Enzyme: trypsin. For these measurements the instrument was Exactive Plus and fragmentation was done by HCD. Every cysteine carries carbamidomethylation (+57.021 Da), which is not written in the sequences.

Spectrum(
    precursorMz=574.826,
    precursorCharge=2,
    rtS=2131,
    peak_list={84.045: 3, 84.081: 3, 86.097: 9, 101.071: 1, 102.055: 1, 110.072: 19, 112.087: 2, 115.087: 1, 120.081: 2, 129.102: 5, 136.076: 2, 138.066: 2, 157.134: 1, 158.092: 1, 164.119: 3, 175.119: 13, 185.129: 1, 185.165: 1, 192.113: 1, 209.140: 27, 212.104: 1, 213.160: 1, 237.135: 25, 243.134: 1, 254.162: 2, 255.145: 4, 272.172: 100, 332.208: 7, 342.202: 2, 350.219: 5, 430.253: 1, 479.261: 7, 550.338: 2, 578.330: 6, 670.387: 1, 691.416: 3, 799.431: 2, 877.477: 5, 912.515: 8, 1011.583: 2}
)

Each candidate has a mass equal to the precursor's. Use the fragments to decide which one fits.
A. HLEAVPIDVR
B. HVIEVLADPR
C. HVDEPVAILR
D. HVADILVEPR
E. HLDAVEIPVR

The answer is B. Matched fragment ions of the b and y series: 2 for A, 12 for B, 4 for C, 6 for D and 2 for E.

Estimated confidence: 0.99
Labelled peaks:
m/z 84.045: immonium E-H2O
m/z 86.097: immonium L/I
m/z 102.055: immonium E
m/z 110.072: immonium H
m/z 112.087: immonium R-NH3
m/z 157.134: int LA-CO
m/z 158.092: y1-NH3
m/z 175.119: y1
m/z 185.129: int LA
m/z 185.165: int VI-CO
m/z 209.140: a2
m/z 213.160: int VI
m/z 237.135: b2
m/z 243.134: int IE
m/z 254.162: y2-H2O
m/z 255.145: y2-NH3
m/z 272.172: y2
m/z 332.208: b3-H2O
m/z 342.202: int VIE
m/z 350.219: b3
m/z 479.261: b4
m/z 550.338: a5
m/z 578.330: b5
m/z 670.387: y6
m/z 691.416: b6
m/z 799.431: y7
m/z 877.477: b8
m/z 912.515: y8
m/z 1011.583: y9